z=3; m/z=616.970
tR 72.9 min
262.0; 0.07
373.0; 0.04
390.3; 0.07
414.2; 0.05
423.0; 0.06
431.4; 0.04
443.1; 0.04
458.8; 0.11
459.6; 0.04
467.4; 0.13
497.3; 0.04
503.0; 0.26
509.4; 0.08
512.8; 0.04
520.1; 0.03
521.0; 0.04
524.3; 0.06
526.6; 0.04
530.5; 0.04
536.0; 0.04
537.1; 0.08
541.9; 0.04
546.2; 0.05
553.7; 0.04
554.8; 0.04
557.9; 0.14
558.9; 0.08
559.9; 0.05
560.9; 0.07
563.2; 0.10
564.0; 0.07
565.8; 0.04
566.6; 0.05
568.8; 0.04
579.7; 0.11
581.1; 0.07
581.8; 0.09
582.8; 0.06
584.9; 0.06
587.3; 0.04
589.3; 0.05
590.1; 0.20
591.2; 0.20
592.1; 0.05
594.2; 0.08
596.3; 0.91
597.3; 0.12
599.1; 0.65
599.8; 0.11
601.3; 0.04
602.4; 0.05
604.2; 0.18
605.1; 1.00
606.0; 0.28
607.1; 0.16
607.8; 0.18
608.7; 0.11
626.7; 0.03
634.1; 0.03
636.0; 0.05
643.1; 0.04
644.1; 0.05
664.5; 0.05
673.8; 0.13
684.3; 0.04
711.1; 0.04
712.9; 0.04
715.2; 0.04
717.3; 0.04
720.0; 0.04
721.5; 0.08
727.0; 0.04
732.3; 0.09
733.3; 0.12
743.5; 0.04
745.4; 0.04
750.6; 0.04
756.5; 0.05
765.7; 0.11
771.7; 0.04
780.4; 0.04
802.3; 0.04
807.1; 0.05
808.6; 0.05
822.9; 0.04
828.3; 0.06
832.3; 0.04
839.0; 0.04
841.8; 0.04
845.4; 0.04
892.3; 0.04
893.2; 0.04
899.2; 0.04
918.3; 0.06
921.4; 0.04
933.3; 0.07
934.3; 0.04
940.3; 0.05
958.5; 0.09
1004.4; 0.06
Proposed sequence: WNTDNTLATDITIQDK, probability 90%
Modified residues: none | Molecular formula: C79H125N21O30 | Theoretical neutral mass: 1847.8901 Da | Explained intensity: 14% | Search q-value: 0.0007
Assigned peaks:
262.0  y2
390.3  y3
467.4  y8^2
503.0  y9^2 or y4
557.9  b10-18^2
604.2  y5
673.8  b12^2
717.3  y6
721.5  b13-18^2
732.3  b6
832.3  y7
845.4  b7
1004.4  y9

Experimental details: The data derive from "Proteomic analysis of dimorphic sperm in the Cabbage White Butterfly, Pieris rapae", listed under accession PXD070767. Sample organism: Pieris rapae rapae. Sample details: health: wild-caught adult male. The protease used was trypsin. Peptides were fragmented with CID and the spectra were recorded on Orbitrap Fusion Lumos. Fragment tolerance: 0.5 m/z.